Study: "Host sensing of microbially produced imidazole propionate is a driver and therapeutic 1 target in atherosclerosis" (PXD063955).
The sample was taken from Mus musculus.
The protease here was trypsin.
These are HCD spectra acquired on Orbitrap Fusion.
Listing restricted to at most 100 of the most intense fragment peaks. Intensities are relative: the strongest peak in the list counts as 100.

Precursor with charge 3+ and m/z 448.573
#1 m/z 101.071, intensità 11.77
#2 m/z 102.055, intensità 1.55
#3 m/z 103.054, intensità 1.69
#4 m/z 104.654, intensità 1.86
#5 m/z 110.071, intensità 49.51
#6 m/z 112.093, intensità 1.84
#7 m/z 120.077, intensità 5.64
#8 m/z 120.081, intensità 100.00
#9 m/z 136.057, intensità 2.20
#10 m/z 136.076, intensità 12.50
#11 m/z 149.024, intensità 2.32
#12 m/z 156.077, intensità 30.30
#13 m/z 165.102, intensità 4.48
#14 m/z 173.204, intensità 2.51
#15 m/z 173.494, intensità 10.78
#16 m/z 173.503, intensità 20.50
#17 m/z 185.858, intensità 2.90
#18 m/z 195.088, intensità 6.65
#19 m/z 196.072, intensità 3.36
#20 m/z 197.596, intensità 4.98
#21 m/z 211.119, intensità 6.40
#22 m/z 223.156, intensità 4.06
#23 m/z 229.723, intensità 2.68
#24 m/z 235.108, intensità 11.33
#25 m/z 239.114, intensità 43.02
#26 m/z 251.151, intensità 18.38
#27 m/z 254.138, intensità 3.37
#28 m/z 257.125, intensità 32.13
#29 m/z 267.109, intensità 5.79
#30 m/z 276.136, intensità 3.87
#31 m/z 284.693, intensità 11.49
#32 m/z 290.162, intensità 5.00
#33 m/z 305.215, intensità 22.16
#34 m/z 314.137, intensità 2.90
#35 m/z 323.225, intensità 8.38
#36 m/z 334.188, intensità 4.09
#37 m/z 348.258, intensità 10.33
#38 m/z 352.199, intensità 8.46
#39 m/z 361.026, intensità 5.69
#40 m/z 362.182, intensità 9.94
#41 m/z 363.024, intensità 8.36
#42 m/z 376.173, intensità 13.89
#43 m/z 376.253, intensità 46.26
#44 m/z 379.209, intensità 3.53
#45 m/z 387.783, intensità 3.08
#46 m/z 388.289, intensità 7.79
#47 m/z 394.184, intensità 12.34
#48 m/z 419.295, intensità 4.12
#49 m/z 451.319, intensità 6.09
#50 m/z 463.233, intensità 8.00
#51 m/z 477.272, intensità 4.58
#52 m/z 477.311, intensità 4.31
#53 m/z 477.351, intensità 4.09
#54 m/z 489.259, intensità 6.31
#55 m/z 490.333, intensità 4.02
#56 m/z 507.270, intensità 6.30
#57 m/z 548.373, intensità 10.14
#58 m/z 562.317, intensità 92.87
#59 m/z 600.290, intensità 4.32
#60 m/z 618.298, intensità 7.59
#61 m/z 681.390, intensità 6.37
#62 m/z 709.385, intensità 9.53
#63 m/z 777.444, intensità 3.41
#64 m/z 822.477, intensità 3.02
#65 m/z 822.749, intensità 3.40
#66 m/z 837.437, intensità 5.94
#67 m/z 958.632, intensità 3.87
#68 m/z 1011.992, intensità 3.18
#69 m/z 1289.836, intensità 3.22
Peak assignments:
156.077 y1
257.125 y2
394.184 y3
197.596 y3²⁺
507.270 y4
254.138 y4²⁺
376.253 b1
562.317 b3
709.385 b4
837.437 b5
239.114 y2-H2O
376.173 y3-H2O
489.259 y4-H2O
618.298 y5-NH3
348.258 a1
419.295 a2
681.390 a4
223.156 internal-LH-CO
251.151 internal-LH
276.136 internal-FQ
334.188 internal-LHT-H2O
352.199 internal-LHT
379.209 internal-QLH
101.071 Q immonium
110.071 H immonium
120.081 F immonium
305.215 intact tag
Hits: {"[+304.2071]-AADFQLHTH": "very strong, 99%"}
Calculated mass: 1342.6954 Da | Cleavages seen: 7 of 8 | Species: Mus musculus | Neutral mass: 1342.697 Da | Cleavage: one end was not made by the enzyme